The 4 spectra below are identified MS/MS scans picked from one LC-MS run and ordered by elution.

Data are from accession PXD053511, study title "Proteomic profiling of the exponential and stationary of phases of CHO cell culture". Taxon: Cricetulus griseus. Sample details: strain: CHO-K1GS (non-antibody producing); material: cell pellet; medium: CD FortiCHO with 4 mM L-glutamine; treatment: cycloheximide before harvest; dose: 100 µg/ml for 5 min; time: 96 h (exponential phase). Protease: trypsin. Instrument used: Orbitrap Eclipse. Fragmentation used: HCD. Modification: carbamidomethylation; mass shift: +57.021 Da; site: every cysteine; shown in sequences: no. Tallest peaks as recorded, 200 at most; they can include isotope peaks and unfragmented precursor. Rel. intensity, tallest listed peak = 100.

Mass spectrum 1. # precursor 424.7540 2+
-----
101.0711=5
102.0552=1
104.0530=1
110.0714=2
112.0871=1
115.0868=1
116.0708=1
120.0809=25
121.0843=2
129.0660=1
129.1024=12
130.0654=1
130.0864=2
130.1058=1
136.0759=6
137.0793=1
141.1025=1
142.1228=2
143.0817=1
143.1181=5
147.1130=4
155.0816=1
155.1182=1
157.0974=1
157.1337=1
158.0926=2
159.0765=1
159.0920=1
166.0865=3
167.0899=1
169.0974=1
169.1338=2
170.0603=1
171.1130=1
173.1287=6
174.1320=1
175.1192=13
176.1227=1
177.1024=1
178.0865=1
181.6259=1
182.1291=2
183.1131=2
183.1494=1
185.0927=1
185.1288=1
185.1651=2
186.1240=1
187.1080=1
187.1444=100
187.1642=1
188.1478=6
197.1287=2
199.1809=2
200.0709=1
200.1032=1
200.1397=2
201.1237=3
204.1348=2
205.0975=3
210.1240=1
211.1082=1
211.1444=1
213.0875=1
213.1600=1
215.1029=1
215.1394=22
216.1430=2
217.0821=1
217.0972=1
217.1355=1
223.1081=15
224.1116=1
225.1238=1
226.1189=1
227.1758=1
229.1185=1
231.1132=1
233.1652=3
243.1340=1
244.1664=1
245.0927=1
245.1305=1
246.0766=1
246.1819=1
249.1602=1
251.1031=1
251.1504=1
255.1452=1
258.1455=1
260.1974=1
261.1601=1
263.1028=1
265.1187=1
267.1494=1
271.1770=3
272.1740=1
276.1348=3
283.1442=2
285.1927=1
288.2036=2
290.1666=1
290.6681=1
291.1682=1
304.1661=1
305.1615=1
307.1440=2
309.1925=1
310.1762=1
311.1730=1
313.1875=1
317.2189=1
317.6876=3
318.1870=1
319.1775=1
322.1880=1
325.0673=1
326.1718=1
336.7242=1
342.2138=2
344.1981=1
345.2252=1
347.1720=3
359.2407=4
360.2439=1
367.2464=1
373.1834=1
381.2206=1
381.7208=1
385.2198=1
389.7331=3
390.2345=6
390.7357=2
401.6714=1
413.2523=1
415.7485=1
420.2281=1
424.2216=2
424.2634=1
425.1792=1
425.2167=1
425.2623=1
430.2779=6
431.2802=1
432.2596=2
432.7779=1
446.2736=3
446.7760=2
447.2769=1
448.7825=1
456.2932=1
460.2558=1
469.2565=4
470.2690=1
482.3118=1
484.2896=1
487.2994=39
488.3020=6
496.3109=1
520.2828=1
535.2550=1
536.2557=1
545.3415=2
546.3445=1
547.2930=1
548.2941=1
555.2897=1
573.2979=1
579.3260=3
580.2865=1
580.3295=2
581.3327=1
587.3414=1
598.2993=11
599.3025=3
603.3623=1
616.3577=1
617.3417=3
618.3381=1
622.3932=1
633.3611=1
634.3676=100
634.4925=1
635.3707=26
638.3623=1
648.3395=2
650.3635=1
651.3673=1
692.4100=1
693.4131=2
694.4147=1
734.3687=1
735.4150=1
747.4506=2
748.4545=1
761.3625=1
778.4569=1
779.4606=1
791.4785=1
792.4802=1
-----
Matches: {"TLFGAAIR": "99%"}
Identified fragments: [(101.0711, "internal GA-CO"), (112.0871, "Imm-R-NH3"), (115.0868, "internal AA-CO"), (120.0809, "Imm-F"), (121.0843, "Imm-F M+1"), (129.0660, "internal GA"), (143.0817, "internal AA"), (157.1337, "internal AI-CO"), (158.0926, "y(1)-NH3"), (175.1192, "y(1)"), (176.1227, "y(1) M+1"), (177.1024, "internal FG-CO"), (185.1288, "internal AI"), (187.1444, "a(2)"), (188.1478, "a(2) M+1"), (197.1287, "b(2)-H2O"), (200.1032, "internal GAA"), (205.0975, "internal FG"), (215.1394, "b(2)"), (216.1430, "b(2) M+1"), (233.1652, "internal LF-CO"), (261.1601, "internal LF"), (271.1770, "y(2)-NH3"), (276.1348, "internal FGA"), (288.2036, "y(2)"), (313.1875, "internal GAAI"), (317.6876, "y(6)++"), (318.1870, "y(6)++ M+1"), (342.2138, "y(3)-NH3"), (344.1981, "b(3)-H2O"), (347.1720, "internal FGAA"), (359.2407, "y(3)"), (360.2439, "y(3) M+1"), (413.2523, "y(4)-NH3"), (415.7485, "prec-H2O++"), (430.2779, "y(4)"), (431.2802, "y(4) M+1"), (470.2690, "y(5)-NH3"), (487.2994, "y(5)"), (488.3020, "y(5) M+1"), (617.3417, "y(6)-NH3"), (634.3676, "y(6)"), (635.3707, "y(6) M+1"), (747.4506, "y(7)"), (748.4545, "y(7) M+1")]

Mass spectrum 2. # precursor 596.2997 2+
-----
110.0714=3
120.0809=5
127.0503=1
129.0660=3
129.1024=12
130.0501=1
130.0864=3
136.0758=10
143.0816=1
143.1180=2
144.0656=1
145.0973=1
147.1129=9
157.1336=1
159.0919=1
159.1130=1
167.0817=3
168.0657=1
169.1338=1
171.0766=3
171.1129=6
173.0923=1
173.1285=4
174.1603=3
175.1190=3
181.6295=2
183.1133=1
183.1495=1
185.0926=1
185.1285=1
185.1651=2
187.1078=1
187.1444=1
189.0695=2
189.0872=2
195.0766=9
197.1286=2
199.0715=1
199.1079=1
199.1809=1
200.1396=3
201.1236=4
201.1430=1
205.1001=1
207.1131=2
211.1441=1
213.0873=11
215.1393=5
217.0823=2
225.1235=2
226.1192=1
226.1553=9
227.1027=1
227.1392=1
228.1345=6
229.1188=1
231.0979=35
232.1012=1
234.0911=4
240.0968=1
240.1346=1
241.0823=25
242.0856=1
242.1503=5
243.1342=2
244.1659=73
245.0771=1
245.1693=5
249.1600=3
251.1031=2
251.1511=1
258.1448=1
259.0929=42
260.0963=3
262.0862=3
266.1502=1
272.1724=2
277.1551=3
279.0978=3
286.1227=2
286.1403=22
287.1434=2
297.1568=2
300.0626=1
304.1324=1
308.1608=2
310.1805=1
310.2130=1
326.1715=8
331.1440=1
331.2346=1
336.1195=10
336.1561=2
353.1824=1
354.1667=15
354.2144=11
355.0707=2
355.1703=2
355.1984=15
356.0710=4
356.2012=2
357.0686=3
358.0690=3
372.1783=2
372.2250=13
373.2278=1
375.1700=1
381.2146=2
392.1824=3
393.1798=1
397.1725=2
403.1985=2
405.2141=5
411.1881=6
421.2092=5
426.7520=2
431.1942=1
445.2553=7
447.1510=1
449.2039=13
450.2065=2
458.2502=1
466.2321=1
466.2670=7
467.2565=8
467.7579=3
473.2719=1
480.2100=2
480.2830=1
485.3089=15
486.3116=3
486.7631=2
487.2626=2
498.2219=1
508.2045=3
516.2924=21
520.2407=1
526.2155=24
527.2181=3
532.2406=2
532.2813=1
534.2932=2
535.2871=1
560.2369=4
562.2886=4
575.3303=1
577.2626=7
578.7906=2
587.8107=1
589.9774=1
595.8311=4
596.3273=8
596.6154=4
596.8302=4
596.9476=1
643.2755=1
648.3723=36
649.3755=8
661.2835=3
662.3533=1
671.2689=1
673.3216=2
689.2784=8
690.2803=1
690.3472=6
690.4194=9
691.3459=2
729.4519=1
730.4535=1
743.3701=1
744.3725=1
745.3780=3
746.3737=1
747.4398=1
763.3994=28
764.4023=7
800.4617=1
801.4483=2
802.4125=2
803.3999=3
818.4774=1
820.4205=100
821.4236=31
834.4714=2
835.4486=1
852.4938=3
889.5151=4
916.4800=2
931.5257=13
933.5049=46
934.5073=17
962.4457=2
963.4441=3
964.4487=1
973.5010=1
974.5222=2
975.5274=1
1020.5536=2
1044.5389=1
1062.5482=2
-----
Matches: {"EELGDYLQPK": "99%"}
Identified fragments: [(129.1024, "y(1)-H2O"), (130.0864, "y(1)-NH3"), (136.0758, "Imm-Y"), (143.1180, "internal LG-CO"), (147.1129, "y(1)"), (171.1129, "internal LG"), (215.1393, "internal EL-CO"), (225.1235, "internal EL-H2O"), (226.1192, "internal QP"), (226.1553, "y(2)-H2O"), (227.1392, "y(2)-NH3"), (231.0979, "a(2)"), (232.1012, "a(2) M+1"), (241.0823, "b(2)-H2O"), (242.0856, "b(2)-H2O M+1"), (242.1503, "internal LQ"), (243.1342, "internal EL"), (244.1659, "y(2)"), (245.1693, "y(2) M+1"), (249.1600, "internal YL-CO"), (251.1031, "internal DY-CO"), (259.0929, "b(2)"), (260.0963, "b(2) M+1"), (277.1551, "internal YL"), (279.0978, "internal DY"), (286.1403, "internal LGD"), (287.1434, "internal LGD M+1"), (336.1195, "internal GDY"), (354.1667, "b(3)-H2O"), (354.2144, "y(3)-H2O"), (355.1703, "b(3)-H2O M+1"), (355.1984, "y(3)-NH3"), (356.2012, "y(3)-NH3 M+1"), (372.1783, "b(3)"), (372.2250, "y(3)"), (373.2278, "y(3) M+1"), (392.1824, "internal DYL"), (405.2141, "internal YLQ"), (411.1881, "b(4)-H2O"), (449.2039, "internal LGDY"), (450.2065, "internal LGDY M+1"), (458.2502, "y(8)-H2O++"), (467.2565, "y(8)++"), (467.7579, "y(8)++ M+1"), (485.3089, "y(4)"), (486.3116, "y(4) M+1"), (520.2407, "internal DYLQ"), (526.2155, "b(5)-H2O"), (527.2181, "b(5)-H2O M+1"), (648.3723, "y(5)"), (649.3755, "y(5) M+1"), (689.2784, "b(6)-H2O"), (690.2803, "b(6)-H2O M+1"), (763.3994, "y(6)"), (764.4023, "y(6) M+1"), (802.4125, "y(7)-H2O"), (803.3999, "y(7)-NH3"), (820.4205, "y(7)"), (821.4236, "y(7) M+1"), (916.4800, "y(8)-NH3"), (933.5049, "y(8)"), (934.5073, "y(8) M+1"), (1044.5389, "y(9)-H2O"), (1062.5482, "y(9)")]
Probably mixed in: CTPSVISFGPK (2+, m/z 596.81): b(2) 262.0862, y(5) 535.2871, y(7) 747.4398, y(8) 834.4714, y(9) 931.5257

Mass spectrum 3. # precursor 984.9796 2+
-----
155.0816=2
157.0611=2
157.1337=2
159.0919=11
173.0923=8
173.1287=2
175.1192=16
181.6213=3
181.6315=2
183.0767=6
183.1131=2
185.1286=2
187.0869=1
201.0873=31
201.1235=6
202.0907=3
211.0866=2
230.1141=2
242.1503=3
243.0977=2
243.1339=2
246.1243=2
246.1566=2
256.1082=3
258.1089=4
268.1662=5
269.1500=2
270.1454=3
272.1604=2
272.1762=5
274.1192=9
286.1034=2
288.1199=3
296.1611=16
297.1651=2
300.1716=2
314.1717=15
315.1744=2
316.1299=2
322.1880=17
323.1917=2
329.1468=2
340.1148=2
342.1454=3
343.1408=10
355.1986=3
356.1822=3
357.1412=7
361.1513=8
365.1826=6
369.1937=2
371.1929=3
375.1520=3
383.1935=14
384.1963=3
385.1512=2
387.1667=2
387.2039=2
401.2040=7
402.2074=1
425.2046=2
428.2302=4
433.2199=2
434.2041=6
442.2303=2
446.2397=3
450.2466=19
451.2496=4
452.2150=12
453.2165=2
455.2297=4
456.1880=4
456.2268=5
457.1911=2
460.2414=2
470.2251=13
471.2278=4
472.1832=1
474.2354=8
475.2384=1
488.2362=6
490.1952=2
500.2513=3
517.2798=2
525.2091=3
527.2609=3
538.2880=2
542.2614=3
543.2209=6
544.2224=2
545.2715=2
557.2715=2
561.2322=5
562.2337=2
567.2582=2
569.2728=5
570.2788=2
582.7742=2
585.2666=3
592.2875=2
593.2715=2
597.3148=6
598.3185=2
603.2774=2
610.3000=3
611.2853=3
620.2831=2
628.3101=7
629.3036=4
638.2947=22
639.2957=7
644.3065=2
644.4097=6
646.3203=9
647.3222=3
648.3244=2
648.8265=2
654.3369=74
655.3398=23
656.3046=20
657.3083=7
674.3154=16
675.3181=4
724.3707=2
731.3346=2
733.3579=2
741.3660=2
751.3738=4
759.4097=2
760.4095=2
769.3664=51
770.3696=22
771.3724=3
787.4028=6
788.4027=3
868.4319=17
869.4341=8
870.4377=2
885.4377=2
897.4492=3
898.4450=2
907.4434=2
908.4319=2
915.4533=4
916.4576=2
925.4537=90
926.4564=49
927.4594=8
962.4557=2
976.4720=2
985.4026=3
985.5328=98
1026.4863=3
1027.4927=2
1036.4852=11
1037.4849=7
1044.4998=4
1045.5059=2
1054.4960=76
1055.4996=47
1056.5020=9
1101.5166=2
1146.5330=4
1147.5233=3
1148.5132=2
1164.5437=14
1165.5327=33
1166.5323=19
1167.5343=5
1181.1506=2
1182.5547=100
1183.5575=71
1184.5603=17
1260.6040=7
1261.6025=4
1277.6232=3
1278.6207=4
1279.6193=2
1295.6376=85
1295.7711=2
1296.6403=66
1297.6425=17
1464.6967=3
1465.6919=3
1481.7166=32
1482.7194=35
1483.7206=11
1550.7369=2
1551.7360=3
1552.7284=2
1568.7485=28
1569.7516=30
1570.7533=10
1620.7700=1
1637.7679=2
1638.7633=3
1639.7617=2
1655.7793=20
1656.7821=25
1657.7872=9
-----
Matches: {"EALSSWLQEGVDGFQFR": "99%"}
Identified fragments: [(157.1337, "internal AL-CO"), (159.0919, "Imm-W"), (173.0923, "a(2)"), (173.1287, "internal LS-CO"), (175.1192, "y(1)"), (183.0767, "b(2)-H2O"), (183.1131, "internal LS-H2O"), (185.1286, "internal AL"), (201.0873, "b(2)"), (201.1235, "internal LS"), (202.0907, "b(2) M+1"), (230.1141, "internal QE-CO"), (242.1503, "internal LQ"), (246.1243, "internal SW-CO"), (256.1082, "internal SW-H2O"), (258.1089, "internal QE"), (272.1604, "internal ALS"), (272.1762, "internal WL-CO"), (274.1192, "internal SW"), (296.1611, "b(3)-H2O"), (297.1651, "b(3)-H2O M+1"), (300.1716, "internal WL"), (314.1717, "b(3)"), (315.1744, "b(3) M+1"), (322.1880, "y(2)"), (323.1917, "y(2) M+1"), (329.1468, "internal GVDG"), (343.1408, "internal SSW-H2O"), (361.1513, "internal SSW"), (369.1937, "internal SWL-H2O"), (371.1929, "internal LQE"), (383.1935, "b(4)-H2O"), (384.1963, "b(4)-H2O M+1"), (387.2039, "internal SWL"), (401.2040, "b(4)"), (402.2074, "b(4) M+1"), (428.2302, "internal WLQ"), (433.2199, "y(3)-NH3"), (450.2466, "y(3)"), (451.2496, "y(3) M+1"), (460.2414, "a(5)"), (470.2251, "b(5)-H2O"), (471.2278, "b(5)-H2O M+1"), (474.2354, "internal LSSW"), (475.2384, "internal LSSW M+1"), (488.2362, "b(5)"), (557.2715, "internal WLQE"), (582.7742, "y(10)-H2O++"), (597.3148, "y(4)"), (598.3185, "y(4) M+1"), (646.3203, "a(6)"), (647.3222, "a(6) M+1"), (648.3244, "a(6) M+2"), (654.3369, "y(5)"), (655.3398, "y(5) M+1"), (656.3046, "b(6)-H2O"), (657.3083, "b(6)-H2O M+1"), (674.3154, "b(6)"), (675.3181, "b(6) M+1"), (741.3660, "y(12)++"), (759.4097, "a(7)"), (760.4095, "a(7) M+1"), (769.3664, "y(6)"), (770.3696, "y(6) M+1"), (771.3724, "y(6) M+2"), (787.4028, "b(7)"), (788.4027, "b(7) M+1"), (868.4319, "y(7)"), (869.4341, "y(7) M+1"), (870.4377, "y(7) M+2"), (897.4492, "b(8)-H2O"), (898.4450, "b(8)-H2O M+1"), (907.4434, "y(8)-H2O"), (908.4319, "y(8)-NH3"), (915.4533, "b(8)"), (916.4576, "b(8) M+1"), (925.4537, "y(8)"), (926.4564, "y(8) M+1"), (927.4594, "y(8) M+2"), (976.4720, "prec-NH3++"), (1026.4863, "b(9)-H2O"), (1027.4927, "b(9)-H2O M+1"), (1036.4852, "y(9)-H2O"), (1037.4849, "y(9)-H2O M+1"), (1044.4998, "b(9)"), (1045.5059, "b(9) M+1"), (1054.4960, "y(9)"), (1055.4996, "y(9) M+1"), (1056.5020, "y(9) M+2"), (1101.5166, "b(10)"), (1164.5437, "y(10)-H2O"), (1165.5327, "y(10)-NH3"), (1166.5323, "y(10)-NH3 M+1"), (1167.5343, "y(10)-NH3 M+2"), (1182.5547, "y(10)"), (1183.5575, "y(10) M+1"), (1184.5603, "y(10) M+2"), (1277.6232, "y(11)-H2O"), (1278.6207, "y(11)-NH3"), (1279.6193, "y(11)-NH3 M+1"), (1295.6376, "y(11)"), (1296.6403, "y(11) M+1"), (1297.6425, "y(11) M+2"), (1464.6967, "y(12)-NH3"), (1465.6919, "y(12)-NH3 M+1"), (1481.7166, "y(12)"), (1482.7194, "y(12) M+1"), (1483.7206, "y(12) M+2"), (1550.7369, "y(13)-H2O"), (1551.7360, "y(13)-NH3"), (1552.7284, "y(13)-NH3 M+1"), (1568.7485, "y(13)"), (1569.7516, "y(13) M+1"), (1570.7533, "y(13) M+2"), (1637.7679, "y(14)-H2O"), (1638.7633, "y(14)-NH3"), (1639.7617, "y(14)-NH3 M+1"), (1655.7793, "y(14)"), (1656.7821, "y(14) M+1"), (1657.7872, "y(14) M+2")]

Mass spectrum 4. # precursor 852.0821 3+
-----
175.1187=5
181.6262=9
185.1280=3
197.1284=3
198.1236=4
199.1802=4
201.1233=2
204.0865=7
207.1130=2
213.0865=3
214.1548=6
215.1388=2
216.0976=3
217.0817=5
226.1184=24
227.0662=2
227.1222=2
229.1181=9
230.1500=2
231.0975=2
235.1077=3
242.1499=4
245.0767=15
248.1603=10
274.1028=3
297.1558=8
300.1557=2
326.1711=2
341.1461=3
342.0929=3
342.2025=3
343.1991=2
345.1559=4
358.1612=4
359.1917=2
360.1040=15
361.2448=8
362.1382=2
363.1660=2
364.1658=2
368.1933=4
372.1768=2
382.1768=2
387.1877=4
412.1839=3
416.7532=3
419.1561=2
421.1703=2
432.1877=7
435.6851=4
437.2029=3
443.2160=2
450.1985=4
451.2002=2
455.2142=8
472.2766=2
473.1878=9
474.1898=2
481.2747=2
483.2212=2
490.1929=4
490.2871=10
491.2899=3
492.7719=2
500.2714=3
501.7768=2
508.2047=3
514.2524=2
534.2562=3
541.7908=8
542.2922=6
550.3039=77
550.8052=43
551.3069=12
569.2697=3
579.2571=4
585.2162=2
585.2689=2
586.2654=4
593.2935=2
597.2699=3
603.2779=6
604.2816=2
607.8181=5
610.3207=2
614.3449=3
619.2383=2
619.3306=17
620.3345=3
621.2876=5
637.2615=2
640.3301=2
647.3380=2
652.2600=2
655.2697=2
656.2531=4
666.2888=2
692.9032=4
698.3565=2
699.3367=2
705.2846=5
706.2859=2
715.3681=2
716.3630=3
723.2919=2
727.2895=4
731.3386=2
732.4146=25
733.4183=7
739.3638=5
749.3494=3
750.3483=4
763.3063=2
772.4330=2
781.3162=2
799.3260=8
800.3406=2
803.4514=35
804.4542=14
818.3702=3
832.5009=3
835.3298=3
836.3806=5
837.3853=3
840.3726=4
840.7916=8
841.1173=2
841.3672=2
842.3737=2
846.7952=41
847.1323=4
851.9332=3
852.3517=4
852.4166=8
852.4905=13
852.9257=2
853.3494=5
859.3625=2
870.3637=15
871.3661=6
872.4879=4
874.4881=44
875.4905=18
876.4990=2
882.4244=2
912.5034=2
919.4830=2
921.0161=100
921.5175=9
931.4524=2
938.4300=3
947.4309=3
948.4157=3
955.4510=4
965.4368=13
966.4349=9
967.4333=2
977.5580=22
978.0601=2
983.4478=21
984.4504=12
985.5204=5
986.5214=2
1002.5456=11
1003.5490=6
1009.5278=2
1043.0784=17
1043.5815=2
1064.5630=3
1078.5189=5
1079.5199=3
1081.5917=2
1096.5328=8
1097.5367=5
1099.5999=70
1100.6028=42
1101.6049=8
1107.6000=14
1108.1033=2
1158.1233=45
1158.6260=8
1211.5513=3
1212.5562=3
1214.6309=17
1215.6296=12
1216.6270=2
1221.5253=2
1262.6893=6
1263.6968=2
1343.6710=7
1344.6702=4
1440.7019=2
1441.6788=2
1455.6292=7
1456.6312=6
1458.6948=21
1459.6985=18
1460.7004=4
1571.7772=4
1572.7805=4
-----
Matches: {"FSQSFSDALIDEDPQAALEELTK": "99%"}
Identified fragments: [(185.1280, "internal AL"), (197.1284, "internal LT-H2O"), (198.1236, "internal PQ-CO"), (201.1233, "internal ID-CO"), (207.1130, "a(2)"), (213.0865, "internal DP"), (215.1388, "internal LT"), (216.0976, "internal SQ"), (217.0817, "internal DE-CO"), (226.1184, "internal PQ"), (227.0662, "internal DE-H2O"), (227.1222, "internal PQ M+1"), (229.1181, "internal ID"), (230.1500, "y(2)-H2O"), (235.1077, "b(2)"), (245.0767, "internal DE"), (248.1603, "y(2)"), (274.1028, "internal SDA"), (297.1558, "internal PQA"), (300.1557, "internal DAL"), (341.1461, "internal DPQ"), (342.0929, "internal DED-H2O"), (342.2025, "internal LID"), (345.1559, "b(3)-H2O"), (358.1612, "internal IDE"), (360.1040, "internal DED"), (361.2448, "y(3)"), (363.1660, "b(3)"), (368.1933, "internal PQAA"), (372.1768, "internal LEE"), (387.1877, "internal SDAL"), (412.1839, "internal DPQA"), (421.1703, "internal FSDA"), (432.1877, "b(4)-H2O"), (443.2160, "internal ALEE"), (450.1985, "b(4)"), (451.2002, "b(4) M+1"), (472.2766, "y(4)-H2O"), (473.1878, "internal IDED"), (474.1898, "internal IDED M+1"), (481.2747, "internal PQAAL"), (490.2871, "y(4)"), (491.2899, "y(4) M+1"), (492.7719, "y(9)-H2O++"), (501.7768, "y(9)++"), (541.7908, "y(10)-NH3++"), (542.2922, "y(10)-NH3++ M+1"), (550.3039, "y(10)++"), (550.8052, "y(10)++ M+1"), (551.3069, "y(10)++ M+2"), (569.2697, "a(5)"), (579.2571, "b(5)-H2O"), (597.2699, "b(5)"), (607.8181, "y(11)++"), (610.3207, "internal PQAALE"), (619.3306, "y(5)"), (620.3345, "y(5) M+1"), (666.2888, "b(6)-H2O"), (732.4146, "y(6)"), (733.4183, "y(6) M+1"), (781.3162, "b(7)-H2O"), (799.3260, "b(7)"), (803.4514, "y(7)"), (804.4542, "y(7) M+1"), (842.3737, "a(8)"), (870.3637, "b(8)"), (871.3661, "b(8) M+1"), (874.4881, "y(8)"), (875.4905, "y(8) M+1"), (876.4990, "y(8) M+2"), (955.4510, "a(9)"), (965.4368, "b(9)-H2O"), (966.4349, "b(9)-H2O M+1"), (967.4333, "b(9)-H2O M+2"), (983.4478, "b(9)"), (984.4504, "b(9) M+1"), (985.5204, "y(9)-NH3"), (986.5214, "y(9)-NH3 M+1"), (1002.5456, "y(9)"), (1003.5490, "y(9) M+1"), (1078.5189, "b(10)-H2O"), (1079.5199, "b(10)-H2O M+1"), (1081.5917, "y(10)-H2O"), (1096.5328, "b(10)"), (1097.5367, "b(10) M+1"), (1099.5999, "y(10)"), (1100.6028, "y(10) M+1"), (1101.6049, "y(10) M+2"), (1211.5513, "b(11)"), (1212.5562, "b(11) M+1"), (1214.6309, "y(11)"), (1215.6296, "y(11) M+1"), (1216.6270, "y(11) M+2"), (1343.6710, "y(12)"), (1344.6702, "y(12) M+1"), (1441.6788, "y(13)-NH3"), (1455.6292, "b(13)"), (1456.6312, "b(13) M+1"), (1458.6948, "y(13)"), (1459.6985, "y(13) M+1"), (1460.7004, "y(13) M+2"), (1571.7772, "y(14)"), (1572.7805, "y(14) M+1")]
Probably mixed in: QLTEMLPSILNQLGADSLTSLRR (3+, m/z 852.80): y(1) 175.1187, b(2) 242.1499, b(3) 343.1991, b(5) 603.2779, b(6) 716.3630, y(7) 832.5009